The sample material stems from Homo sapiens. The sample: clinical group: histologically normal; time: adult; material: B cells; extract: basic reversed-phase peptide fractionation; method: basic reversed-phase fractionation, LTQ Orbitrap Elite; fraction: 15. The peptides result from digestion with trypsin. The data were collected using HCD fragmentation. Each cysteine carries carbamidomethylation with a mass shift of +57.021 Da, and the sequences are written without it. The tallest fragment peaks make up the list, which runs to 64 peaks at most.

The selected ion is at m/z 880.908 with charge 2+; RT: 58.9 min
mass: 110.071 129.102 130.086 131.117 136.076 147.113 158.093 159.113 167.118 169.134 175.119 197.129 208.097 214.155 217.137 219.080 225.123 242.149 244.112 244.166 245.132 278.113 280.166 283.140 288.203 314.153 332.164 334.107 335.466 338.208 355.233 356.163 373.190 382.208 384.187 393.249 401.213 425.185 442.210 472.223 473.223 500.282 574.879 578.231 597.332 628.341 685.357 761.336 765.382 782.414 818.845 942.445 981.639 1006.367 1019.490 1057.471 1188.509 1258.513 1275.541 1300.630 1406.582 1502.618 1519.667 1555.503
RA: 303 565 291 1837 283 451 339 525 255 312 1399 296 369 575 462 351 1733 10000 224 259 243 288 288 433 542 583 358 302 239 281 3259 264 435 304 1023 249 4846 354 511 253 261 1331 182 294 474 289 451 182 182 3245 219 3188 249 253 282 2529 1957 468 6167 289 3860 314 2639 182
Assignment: LQLMSMDCPGQVPER, 0.99
Modifications: only the fixed ones
Molecular formula: C72H121N21O24S3
Bond coverage: 12 of 14
From protein: TPR and ankyrin repeat-containing protein 1 (TRANK1, O15050)
Protein's organism: Homo sapiens
Ions assigned: y1-NH3+ at 158.09 | internal VP-CO at 169.13 | y1+ at 175.12 | internal VP at 197.13 | a2+ at 214.16 | internal LM-CO at 217.14 | internal MS at 219.08 | b2-NH3+ at 225.12 | b2+ at 242.15 | internal LM at 245.13 | internal PGQ at 283.14 | internal LMS-H2O at 314.15 | internal LMS at 332.16 | internal SMD at 334.11 | b3-NH3+ at 338.21 | b3+ at 355.23 | internal QLM at 373.19 | internal PGQV at 382.21 | y3-NH3+ at 384.19 | y3+ at 401.21 | y4+ at 500.28 | y5+ at 628.34 | y6+ at 685.36 | y7-NH3+ at 765.38 | y7+ at 782.41 | y8+ at 942.45 | y9+ at 1057.47 | y10+ at 1188.51 | y11-NH3+ at 1258.51 | y11+ at 1275.54 | y12+ at 1406.58 | y13+ at 1519.67